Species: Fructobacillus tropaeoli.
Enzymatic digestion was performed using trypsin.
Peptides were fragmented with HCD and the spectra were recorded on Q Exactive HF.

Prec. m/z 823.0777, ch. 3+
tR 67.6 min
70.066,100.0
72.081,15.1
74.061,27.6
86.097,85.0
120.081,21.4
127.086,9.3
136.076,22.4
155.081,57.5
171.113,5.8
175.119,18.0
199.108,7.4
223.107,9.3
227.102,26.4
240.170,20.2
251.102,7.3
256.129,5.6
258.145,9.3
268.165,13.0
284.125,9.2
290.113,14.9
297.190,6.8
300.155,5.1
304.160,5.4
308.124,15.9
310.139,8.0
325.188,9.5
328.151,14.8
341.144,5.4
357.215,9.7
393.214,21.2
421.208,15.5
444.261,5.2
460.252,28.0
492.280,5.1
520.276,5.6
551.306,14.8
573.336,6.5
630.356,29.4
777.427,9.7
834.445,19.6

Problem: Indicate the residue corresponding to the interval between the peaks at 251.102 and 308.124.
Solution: Observed 57.022, residue mass 57.021, matched to glycine (G).

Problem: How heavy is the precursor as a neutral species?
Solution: Applying (m/z − 1.00728) × 3 yields 2466.211 Da.

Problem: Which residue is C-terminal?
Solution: It is arginine (R).

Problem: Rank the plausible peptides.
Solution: YSGLVEEFGGPETPGIGFGLGVER
Est. probability: 99%

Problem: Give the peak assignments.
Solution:
175.119	y1
304.160	y2
460.252	y4
573.336	y5
630.356	y6
777.427	y7
834.445	y8
551.306	y11++
251.102	b2
308.124	b3
421.208	b4
520.276	b5
290.113	b3-H2O
223.107	a2
393.214	a4
492.280	a5
127.086	internal GP-CO
155.081	internal GP
171.113	internal GL
199.108	internal TP
227.102	internal PE
256.129	internal TPG
258.145	internal SGL
268.165	internal PGI
284.125	internal GPE
310.139	internal PET-H2O
325.188	internal PGIG
328.151	internal PET
341.144	internal GGPE
357.215	internal SGLV
70.066	immonium P
72.081	immonium V
74.061	immonium T
86.097	immonium L/I
120.081	immonium F
136.076	immonium Y

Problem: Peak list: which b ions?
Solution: b2, b3, b4 and b5.

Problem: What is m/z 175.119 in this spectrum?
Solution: That peak, m/z 175.119, is y1: the last residue (R), charge 1+.

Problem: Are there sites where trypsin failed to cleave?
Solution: There are none.